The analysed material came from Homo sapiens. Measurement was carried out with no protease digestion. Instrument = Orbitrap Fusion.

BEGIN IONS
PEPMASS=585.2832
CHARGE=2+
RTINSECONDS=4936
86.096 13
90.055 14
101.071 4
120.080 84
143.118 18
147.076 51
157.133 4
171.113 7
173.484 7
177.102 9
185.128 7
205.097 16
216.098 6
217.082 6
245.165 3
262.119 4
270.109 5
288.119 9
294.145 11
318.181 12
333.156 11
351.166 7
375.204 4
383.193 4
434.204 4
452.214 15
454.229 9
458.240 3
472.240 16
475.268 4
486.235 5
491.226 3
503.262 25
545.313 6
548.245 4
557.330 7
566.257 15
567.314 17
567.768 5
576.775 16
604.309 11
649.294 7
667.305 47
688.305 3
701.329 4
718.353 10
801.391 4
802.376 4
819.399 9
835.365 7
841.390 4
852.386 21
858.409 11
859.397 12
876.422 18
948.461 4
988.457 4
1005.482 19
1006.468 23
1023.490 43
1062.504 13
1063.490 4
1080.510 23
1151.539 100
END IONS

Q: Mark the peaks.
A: 86.096 imm(L/I) | 90.055 y1 | 101.071 imm(Q) | 120.080 imm(F) | 143.118 a2 | 147.076 y2 | 171.113 b2 | 177.102 int(FG-CO) | 205.097 int(FG) | 216.098 int(TN) | 262.119 int(GFG) | 294.145 y3 | 318.181 b3 | 333.156 y4-H2O | 351.166 y4 | 375.204 b4 | 434.204 y5-H2O | 452.214 y5 | 475.268 a5 | 486.235 b5-NH3 | 503.262 b5 | 548.245 y6-H2O | 566.257 y6 | 576.775 p-NH3++ | 604.309 b6 | 649.294 y7-H2O | 667.305 y7 | 701.329 b7-NH3 | 718.353 b7 | 801.391 b8-H2O | 802.376 b8-NH3 | 819.399 b8 | 835.365 y9-NH3 | 852.386 y9 | 858.409 b9-H2O | 859.397 b9-NH3 | 876.422 b9 | 1005.482 b10-H2O | 1006.468 b10-NH3 | 1023.490 b10 | 1062.504 b11-H2O | 1063.490 b11-NH3 | 1080.510 b11

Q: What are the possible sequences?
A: GLFGQTNTGFGA
Est. probability: 99%

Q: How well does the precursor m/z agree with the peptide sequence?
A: The computed m/z is 585.2829; the error is therefore +0.5 ppm.

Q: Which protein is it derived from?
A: Nuclear pore complex protein Nup98-Nup96 (NUP98, P52948), residues 348 to 359.

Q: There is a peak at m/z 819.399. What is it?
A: The ion observed at m/z 819.399 is b8. It represents the first 8 residues (GLFGQTNT), charge 1+.

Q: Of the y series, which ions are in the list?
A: y1, y2, y3, y4, y5, y6, y7 and y9.